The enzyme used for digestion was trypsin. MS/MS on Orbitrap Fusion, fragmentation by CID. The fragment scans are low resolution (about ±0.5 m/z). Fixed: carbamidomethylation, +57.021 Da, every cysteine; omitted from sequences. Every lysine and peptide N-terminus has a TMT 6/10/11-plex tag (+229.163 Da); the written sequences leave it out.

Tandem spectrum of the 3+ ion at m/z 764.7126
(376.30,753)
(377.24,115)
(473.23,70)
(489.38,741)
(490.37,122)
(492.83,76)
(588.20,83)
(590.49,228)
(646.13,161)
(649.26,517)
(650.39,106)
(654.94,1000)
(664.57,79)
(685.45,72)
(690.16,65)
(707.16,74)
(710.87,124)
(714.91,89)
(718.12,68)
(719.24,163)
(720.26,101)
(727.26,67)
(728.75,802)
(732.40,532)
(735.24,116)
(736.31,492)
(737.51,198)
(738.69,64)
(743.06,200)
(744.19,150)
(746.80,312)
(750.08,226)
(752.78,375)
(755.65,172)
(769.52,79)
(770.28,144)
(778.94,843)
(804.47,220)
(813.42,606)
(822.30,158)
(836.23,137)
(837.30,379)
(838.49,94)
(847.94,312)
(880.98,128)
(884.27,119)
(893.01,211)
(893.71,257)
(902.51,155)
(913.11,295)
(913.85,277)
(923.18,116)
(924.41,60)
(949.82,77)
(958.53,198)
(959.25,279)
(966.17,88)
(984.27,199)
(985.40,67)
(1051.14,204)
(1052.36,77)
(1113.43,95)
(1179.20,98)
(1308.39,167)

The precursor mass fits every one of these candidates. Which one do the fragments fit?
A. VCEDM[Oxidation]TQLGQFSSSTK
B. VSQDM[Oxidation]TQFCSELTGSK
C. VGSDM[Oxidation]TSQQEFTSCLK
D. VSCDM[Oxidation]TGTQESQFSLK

C, which is VGSDM[Oxidation]TSQQEFTSCLK.

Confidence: 0.99
Peak identities: 376.30 (y1), 377.24 (y1 isotope), 473.23 (b3), 489.38 (y2), 490.37 (y2 isotope), 492.83 (y6^2), 588.20 (b4), 590.49 (b9^2), 649.26 (y3), 650.39 (y3 isotope), 654.94 (b10^2), 685.45 (y9^2), 707.16 (a5), 719.24 (y4-NH3 or b11-H2O^2), 728.75 (y10^2 or b11^2), 735.24 (b5), 736.31 (y4), 737.51 (y4 isotope), 778.94 (b12^2), 813.42 (b13-H2O^2), 822.30 (b13^2), 836.23 (b6), 837.30 (y5), 838.49 (y5 isotope), 902.51 (b14^2), 923.18 (b7), 949.82 (b15-H2O^2), 959.25 (b15^2), 984.27 (y6), 985.40 (y6 isotope), 1113.43 (y7), 1308.39 (b10)